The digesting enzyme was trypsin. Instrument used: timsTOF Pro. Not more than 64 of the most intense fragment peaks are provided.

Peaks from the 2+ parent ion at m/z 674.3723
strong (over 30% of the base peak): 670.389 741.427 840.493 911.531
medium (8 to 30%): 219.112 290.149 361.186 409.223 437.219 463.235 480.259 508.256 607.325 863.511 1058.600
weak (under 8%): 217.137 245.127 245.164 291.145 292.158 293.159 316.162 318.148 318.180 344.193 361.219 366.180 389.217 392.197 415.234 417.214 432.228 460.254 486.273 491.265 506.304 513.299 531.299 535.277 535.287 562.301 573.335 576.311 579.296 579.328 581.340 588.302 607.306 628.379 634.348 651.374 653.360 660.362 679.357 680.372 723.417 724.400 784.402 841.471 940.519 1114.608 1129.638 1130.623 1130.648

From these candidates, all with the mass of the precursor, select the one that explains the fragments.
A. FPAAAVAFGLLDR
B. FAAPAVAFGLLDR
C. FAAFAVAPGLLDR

Answer: C (FAAFAVAPGLLDR).

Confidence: near certain
Annotated peaks:
219.112 b2
290.149 b3
318.180 internal FAV
361.186 internal AAFA
389.217 internal AFAV
409.223 a4
437.219 b4
480.259 a5
508.256 b5
573.335 y5
579.328 a6
607.325 b6
653.360 y6-NH3
670.389 y6
723.417 y7-H2O
724.400 y7-NH3
741.427 y7
840.493 y8
911.531 y9
1058.600 b11
1129.638 y11